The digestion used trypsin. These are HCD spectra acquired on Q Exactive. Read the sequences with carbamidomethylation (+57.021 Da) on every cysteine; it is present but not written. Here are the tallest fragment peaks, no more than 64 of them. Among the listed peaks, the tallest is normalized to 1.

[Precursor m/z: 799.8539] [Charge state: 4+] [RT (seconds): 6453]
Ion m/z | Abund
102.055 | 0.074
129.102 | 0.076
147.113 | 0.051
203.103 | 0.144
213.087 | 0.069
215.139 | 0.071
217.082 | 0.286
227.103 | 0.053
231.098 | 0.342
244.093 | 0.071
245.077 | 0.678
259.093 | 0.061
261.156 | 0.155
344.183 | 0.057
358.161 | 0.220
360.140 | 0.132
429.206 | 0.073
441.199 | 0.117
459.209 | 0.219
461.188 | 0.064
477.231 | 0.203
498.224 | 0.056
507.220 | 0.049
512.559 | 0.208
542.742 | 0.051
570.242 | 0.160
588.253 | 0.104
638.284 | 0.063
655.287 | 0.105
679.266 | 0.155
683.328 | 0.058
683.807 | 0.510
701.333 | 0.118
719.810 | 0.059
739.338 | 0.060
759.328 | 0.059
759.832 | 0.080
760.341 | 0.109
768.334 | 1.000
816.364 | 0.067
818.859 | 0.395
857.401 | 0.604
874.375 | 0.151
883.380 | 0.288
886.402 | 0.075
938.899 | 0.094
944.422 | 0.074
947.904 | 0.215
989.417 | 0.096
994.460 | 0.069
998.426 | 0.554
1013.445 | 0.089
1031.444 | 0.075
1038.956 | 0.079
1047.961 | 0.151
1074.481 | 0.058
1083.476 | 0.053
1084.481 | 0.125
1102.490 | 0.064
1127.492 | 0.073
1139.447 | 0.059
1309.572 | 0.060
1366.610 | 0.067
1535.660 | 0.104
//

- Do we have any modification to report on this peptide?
  No, none to report.

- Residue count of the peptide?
  It contains 29 residues.

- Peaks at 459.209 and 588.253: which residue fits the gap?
  Delta = 129.044; match: glutamate (E) (residue mass 129.043).

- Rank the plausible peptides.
  DELTELDQSAVTEETPEGEEHPPADSENK - firm

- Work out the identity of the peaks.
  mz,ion
102.06,imm E
129.10,y1-H2O
147.11,y1
203.10,int(TE-CO)
213.09,int(TE-H2O)
215.14,int(LT)
217.08,a2
227.10,int(PE)
231.10,int(TE)
244.09,int(DQ)
245.08,b2
259.09,int(EE)
261.16,y2
344.18,int(ELT)
358.16,b3
360.14,int(TEE)
429.21,y8++
441.20,b4-H2O
459.21,b4
461.19,int(TEET)
477.23,y4
512.56,y14+++
570.24,b5-H2O
588.25,b5
655.29,y12++
679.27,int(PEGEEH)
683.33,b6-H2O
701.33,b6
719.81,y13++
759.33,y14-H2O++
759.83,y14-H2O++ iso1
760.34,y7
768.33,y14++
816.36,b7
818.86,y15++
857.40,y8
874.38,y16-H2O++
883.38,y16++
938.90,y17-H2O++
944.42,b8
947.90,y17++
989.42,y18-H2O++
994.46,y9
998.43,y18++
1013.45,b9-H2O
1038.96,y19-H2O++
1047.96,y19++
1074.48,y20-H2O++
1083.48,y20++
1084.48,b10-H2O
1102.49,b10
1309.57,y12
1535.66,y14

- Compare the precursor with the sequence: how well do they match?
  The expected m/z is 799.8536, making the error +0.4 ppm.

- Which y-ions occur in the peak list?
  y1, y2, y4, y7, y8, y9, y12, y13, y14, y15, y16, y17, y18, y19 and y20.

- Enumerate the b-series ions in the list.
  b2, b3, b4, b5, b6, b7, b8 and b10.